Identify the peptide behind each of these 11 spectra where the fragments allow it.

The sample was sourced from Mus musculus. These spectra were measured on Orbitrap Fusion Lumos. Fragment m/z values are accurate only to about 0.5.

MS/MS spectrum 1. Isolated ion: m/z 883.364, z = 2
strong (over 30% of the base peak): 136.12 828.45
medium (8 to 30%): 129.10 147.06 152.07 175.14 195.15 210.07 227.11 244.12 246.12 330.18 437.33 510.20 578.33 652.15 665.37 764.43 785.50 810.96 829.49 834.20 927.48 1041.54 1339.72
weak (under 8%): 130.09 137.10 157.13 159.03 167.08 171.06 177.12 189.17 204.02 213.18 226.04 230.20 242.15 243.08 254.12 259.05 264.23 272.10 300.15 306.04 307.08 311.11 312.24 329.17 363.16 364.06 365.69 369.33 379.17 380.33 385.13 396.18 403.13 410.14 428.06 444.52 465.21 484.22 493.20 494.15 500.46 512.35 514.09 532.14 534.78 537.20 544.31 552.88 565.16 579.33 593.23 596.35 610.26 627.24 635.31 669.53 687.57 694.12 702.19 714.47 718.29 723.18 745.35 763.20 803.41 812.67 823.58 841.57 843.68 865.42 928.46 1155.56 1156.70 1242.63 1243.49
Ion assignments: 175.14 -> y1, 246.12 -> y2, 578.33 -> y6, 665.37 -> y7, 828.45 -> y8, 927.48 -> y9, 1041.54 -> y10, 1155.56 -> y11, 1242.63 -> y12, 1339.72 -> y13, 189.17 -> b2, 157.13 -> y1-H2O, 171.06 -> b2-H2O, 242.15 -> b3-H2O, 329.17 -> b4-H3PO4, 593.23 -> b6-H2O, 627.24 -> b7-H3PO4, 136.12 -> Imm-Y, 579.33 -> y6 13C, 829.49 -> y8 13C, 928.46 -> y9 13C, 1156.70 -> y11 13C, 1243.49 -> y12 13C
Proposed peptide: STAS(+79.97)PSNNVYSGGSMAR
Probability correct: 85%
Modifications: phosphorylation on S4
Intensity explained: 39%

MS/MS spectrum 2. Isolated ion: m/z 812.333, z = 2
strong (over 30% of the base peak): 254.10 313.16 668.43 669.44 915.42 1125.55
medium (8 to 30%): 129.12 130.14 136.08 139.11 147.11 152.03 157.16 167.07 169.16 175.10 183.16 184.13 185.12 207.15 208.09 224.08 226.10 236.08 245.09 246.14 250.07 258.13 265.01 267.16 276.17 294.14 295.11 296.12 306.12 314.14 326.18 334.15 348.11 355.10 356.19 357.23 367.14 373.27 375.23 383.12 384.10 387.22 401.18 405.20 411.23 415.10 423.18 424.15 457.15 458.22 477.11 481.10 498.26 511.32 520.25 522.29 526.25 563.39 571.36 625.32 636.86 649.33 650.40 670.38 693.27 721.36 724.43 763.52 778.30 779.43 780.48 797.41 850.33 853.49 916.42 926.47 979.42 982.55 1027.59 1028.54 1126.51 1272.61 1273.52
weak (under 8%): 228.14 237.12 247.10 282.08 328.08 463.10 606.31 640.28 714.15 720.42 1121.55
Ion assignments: 147.11 -> y1, 276.17 -> y2, 405.20 -> y3, 520.25 -> y4, 649.33 -> y5, 778.30 -> y6, 915.42 -> y7, 458.22 -> y7++, 1028.54 -> y8, 1125.55 -> y9, 563.39 -> y9++, 1272.61 -> y10, 636.86 -> y10++, 185.12 -> b2, 129.12 -> y1-H2O, 258.13 -> y2-H2O, 387.22 -> y3-H2O, 167.07 -> b2-H2O, 254.10 -> b3-H3PO4, 334.15 -> b3-H2O, 401.18 -> b4-H3PO4, 481.10 -> b4-H2O, 498.26 -> b5-H3PO4, 1121.55 -> b10-H3PO4, 157.16 -> a2, 763.52 -> p-H3PO4++, 916.42 -> y7 13C, 1126.51 -> y9 13C, 1273.52 -> y10 13C
Proposed peptide: SPS(+79.97)FPIHEEDEEK
Probability correct: 50%
Competing matches: S(+79.97)PSFPIHEEDEEK, probability 50%
Too few site-determining ions to place the modification firmly.

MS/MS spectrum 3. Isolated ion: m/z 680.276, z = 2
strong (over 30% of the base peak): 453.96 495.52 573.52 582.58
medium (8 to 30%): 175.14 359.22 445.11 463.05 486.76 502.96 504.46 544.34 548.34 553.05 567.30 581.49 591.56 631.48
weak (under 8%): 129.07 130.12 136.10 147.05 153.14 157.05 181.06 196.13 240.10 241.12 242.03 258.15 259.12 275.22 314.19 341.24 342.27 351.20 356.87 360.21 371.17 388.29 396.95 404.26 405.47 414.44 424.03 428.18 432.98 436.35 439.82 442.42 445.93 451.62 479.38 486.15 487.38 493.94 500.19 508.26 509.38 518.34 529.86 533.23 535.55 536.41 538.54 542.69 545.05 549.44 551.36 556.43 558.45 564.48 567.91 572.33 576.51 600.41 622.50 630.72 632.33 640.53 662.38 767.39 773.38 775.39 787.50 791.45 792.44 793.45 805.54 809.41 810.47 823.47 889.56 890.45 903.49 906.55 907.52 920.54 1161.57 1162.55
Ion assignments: 175.14 -> y1, 359.22 -> y3, 810.47 -> y6, 907.52 -> y7, 502.96 -> y8++, 341.24 -> y3-H2O, 428.18 -> y4-H3PO4, 556.43 -> y5-H3PO4, 792.44 -> y6-H2O, 809.41 -> y7-H3PO4, 445.11 -> y7-H2O++, 906.55 -> y8-H3PO4, 453.96 -> y8-H3PO4++, 504.46 -> y9-H3PO4++, 157.05 -> b2-H3PO4, 258.15 -> b3-H3PO4, 903.49 -> b8-H3PO4, 544.34 -> b10-H3PO4++ or y9-H2O++, 631.48 -> p-H3PO4++, 360.21 -> y3 13C, 793.45 -> y6-H2O 13C
Proposed peptide: SS(+79.97)TPPRQS(+79.97)PSR
Probability correct: 50%
Competing matches: S(+79.97)STPPRQS(+79.97)PSR, probability 30%; SST(+79.97)PPRQS(+79.97)PSR, probability 10%
Too few site-determining ions to place the modification firmly.

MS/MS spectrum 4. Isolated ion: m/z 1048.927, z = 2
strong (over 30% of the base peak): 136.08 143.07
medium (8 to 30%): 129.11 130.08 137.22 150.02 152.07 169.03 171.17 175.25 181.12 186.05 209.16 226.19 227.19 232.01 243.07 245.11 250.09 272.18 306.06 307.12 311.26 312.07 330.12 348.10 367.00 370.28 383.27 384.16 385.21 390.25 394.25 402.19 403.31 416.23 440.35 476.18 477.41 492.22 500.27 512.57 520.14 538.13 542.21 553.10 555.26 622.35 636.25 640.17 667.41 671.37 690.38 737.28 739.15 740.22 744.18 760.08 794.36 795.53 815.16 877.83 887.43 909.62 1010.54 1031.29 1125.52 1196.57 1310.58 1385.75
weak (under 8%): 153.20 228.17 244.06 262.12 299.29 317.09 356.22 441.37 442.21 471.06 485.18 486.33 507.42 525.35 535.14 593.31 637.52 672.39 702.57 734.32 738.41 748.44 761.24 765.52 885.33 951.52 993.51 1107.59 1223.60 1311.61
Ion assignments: 262.12 -> y2, 390.25 -> y3, 553.10 -> y4, 1223.60 -> y10, 171.17 -> b2, 356.22 -> b4, 129.11 -> y1-H2O, 245.11 -> y2-NH3, 535.14 -> y4-H2O, 622.35 -> y5-H3PO4, 737.28 -> y6-H3PO4, 794.36 -> y7-H3PO4, 1010.54 -> y9-H3PO4, 1125.52 -> y10-H3PO4, 1196.57 -> y11-H3PO4, 1310.58 -> y12-H3PO4, 671.37 -> b7-H2O, 143.07 -> a2, 136.08 -> Imm-Y, 795.53 -> y7-H3PO4 13C, 1311.61 -> y12-H3PO4 13C
Proposed peptide: GLGQMTTNADTDGDS(+79.97)YKDK
Probability correct: 98%
Modifications: phosphorylation on S15
Intensity explained: 32%

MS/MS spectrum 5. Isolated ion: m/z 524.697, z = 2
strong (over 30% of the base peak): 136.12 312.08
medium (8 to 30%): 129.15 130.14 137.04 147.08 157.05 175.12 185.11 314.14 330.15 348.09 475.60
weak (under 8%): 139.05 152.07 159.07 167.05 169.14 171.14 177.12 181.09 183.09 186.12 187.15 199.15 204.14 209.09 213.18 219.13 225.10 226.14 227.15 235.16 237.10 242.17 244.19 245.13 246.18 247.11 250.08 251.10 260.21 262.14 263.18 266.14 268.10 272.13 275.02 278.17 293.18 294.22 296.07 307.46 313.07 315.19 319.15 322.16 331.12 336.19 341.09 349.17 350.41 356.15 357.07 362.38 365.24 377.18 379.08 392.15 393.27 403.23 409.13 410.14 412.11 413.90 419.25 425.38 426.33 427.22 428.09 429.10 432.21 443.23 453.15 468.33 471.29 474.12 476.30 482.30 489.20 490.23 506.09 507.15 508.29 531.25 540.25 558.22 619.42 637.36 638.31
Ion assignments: nothing assigned
Proposed peptide: no reliable match

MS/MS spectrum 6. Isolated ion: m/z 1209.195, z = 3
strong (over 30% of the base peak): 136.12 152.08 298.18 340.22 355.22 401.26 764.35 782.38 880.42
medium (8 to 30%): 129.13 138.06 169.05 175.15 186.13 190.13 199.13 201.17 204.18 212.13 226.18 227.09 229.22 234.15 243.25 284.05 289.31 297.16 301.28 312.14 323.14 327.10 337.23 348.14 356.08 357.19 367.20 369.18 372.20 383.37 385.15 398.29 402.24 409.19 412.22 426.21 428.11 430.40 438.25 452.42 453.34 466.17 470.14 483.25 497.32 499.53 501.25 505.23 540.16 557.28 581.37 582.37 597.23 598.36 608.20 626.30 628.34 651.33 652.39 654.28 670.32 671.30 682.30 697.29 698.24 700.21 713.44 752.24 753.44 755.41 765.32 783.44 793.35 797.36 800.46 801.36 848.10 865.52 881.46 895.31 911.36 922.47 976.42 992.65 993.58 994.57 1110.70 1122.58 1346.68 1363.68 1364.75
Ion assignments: nothing assigned
Proposed peptide: unknown

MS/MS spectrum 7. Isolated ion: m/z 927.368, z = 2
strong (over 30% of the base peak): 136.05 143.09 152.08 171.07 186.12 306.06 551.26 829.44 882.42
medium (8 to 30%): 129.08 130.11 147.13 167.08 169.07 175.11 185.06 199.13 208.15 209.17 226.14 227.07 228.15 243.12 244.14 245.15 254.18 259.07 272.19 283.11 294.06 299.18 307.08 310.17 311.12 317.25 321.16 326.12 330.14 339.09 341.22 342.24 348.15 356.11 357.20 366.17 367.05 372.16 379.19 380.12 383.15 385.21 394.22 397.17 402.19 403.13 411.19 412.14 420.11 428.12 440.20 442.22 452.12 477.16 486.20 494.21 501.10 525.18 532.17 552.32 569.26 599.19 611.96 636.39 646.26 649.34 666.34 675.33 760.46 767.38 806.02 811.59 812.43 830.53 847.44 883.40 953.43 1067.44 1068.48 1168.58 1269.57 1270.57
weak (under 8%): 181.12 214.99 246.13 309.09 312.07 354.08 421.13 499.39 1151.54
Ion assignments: 147.13 -> y1, 310.17 -> y2, 397.17 -> y3, 569.26 -> y5, 171.07 -> b2, 356.11 -> b4, 129.08 -> y1-H2O, 379.19 -> y3-H2O, 494.21 -> y4-H2O, 551.26 -> y5-H2O, 767.38 -> y7-H3PO4, 882.42 -> y8-H3PO4, 953.43 -> y9-H3PO4, 1067.44 -> y10-H3PO4, 1168.58 -> y11-H3PO4, 1269.57 -> y12-H3PO4, 339.09 -> b4-NH3, 143.09 -> a2, 136.05 -> Imm-Y, 552.32 -> y5-H2O 13C, 883.40 -> y8-H3PO4 13C, 1068.48 -> y10-H3PO4 13C, 1270.57 -> y12-H3PO4 13C
Proposed peptide: GLGQMTTNADT(+79.97)DGDSYK
Probability correct: 85%
Competing matches: GLGQMTTNADTDGDS(+79.97)YK, probability 10%
Too few site-determining ions to place the modification firmly.
Modifications: phosphorylation on T11
Intensity explained: 34%

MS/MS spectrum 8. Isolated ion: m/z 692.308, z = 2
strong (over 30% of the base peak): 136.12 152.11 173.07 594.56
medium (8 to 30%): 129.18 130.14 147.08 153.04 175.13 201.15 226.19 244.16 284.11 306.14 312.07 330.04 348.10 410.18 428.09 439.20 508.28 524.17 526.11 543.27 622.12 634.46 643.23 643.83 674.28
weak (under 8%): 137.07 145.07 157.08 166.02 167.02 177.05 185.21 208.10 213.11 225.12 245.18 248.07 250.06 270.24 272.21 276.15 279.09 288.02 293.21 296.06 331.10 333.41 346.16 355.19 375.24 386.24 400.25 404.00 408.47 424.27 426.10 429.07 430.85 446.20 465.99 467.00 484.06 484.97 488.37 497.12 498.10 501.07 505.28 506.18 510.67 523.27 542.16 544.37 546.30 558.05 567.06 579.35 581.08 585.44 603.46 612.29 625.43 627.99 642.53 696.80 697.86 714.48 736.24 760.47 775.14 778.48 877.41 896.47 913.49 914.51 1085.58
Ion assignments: 147.08 -> y1, 248.07 -> y2, 446.20 -> y4, 543.27 -> y5, 896.47 -> y8, 201.15 -> b2, 674.28 -> b7, 129.18 -> y1-H2O, 428.09 -> y4-H2O, 612.29 -> y6-H3PO4, 913.49 -> y9-H3PO4, 1085.58 -> y11-H3PO4, 284.11 -> b3-H2O, 355.19 -> b4-H2O, 173.07 -> a2, 643.23 -> p-H3PO4++, 429.07 -> y4-H2O 13C, 544.37 -> y5 13C, 914.51 -> y9-H3PO4 13C
Proposed peptide: SITADGES(+79.97)PPTTK
Probability correct: 90%
Competing matches: SITADGESPPT(+79.97)TK, probability 5%
Too few site-determining ions to place the modification firmly.
Modifications: phosphorylation on S8
Intensity explained: 20%

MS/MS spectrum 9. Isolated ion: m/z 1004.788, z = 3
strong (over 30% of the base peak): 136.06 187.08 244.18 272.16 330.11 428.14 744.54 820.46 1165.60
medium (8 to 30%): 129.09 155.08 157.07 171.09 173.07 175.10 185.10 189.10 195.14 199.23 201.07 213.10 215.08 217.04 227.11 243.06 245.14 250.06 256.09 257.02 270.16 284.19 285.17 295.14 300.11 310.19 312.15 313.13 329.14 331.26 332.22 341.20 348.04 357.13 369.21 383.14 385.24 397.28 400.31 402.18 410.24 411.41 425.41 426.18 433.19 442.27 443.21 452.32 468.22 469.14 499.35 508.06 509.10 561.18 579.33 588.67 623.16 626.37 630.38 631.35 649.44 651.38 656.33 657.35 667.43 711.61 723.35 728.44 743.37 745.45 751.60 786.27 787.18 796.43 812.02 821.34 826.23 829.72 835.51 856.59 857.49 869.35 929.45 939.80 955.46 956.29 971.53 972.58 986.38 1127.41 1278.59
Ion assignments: nothing assigned
Proposed peptide: unidentified

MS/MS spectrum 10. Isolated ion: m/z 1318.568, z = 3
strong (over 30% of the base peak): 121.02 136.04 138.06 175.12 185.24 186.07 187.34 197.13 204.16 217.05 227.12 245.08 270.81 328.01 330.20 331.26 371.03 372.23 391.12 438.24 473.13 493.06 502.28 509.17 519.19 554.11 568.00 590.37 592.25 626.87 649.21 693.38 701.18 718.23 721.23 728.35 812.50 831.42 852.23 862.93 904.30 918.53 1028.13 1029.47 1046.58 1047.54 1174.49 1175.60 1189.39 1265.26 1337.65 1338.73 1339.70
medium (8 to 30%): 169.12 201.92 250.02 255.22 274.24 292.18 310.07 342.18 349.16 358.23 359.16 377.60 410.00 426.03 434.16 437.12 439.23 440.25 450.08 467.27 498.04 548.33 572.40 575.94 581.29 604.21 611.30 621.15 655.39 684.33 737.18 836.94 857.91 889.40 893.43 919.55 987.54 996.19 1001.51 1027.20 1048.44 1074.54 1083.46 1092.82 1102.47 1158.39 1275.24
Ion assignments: nothing assigned
Proposed peptide: unknown

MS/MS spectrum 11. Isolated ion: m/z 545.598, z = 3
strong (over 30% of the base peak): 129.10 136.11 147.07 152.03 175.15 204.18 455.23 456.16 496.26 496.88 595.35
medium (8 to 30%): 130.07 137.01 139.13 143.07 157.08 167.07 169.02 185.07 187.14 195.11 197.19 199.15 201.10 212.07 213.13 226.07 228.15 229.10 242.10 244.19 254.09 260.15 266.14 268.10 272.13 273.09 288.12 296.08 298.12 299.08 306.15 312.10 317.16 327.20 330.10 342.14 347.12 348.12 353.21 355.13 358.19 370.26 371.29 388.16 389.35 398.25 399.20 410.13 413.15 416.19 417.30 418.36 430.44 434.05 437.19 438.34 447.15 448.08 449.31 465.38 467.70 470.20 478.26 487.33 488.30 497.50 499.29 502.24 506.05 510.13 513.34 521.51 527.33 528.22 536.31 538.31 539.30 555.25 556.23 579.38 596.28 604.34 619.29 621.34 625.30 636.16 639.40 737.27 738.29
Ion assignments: 147.07 -> y1, 358.19 -> y3, 455.23 -> y4, 636.16 -> y5, 737.27 -> y6, 143.07 -> b2, 242.10 -> b3, 299.08 -> b4, 398.25 -> b5, 499.29 -> b6, 556.23 -> b7, 129.10 -> y1-H2O, 538.31 -> y5-H3PO4 or b7-H2O, 456.16 -> y4 13C, 738.29 -> y6 13C
Proposed peptide: AAVGVTGNDITT(+79.97)PPNK
Probability correct: 80%
Competing matches: AAVGVTGNDIT(+79.97)TPPNK, probability 15%
Too few site-determining ions to place the modification firmly.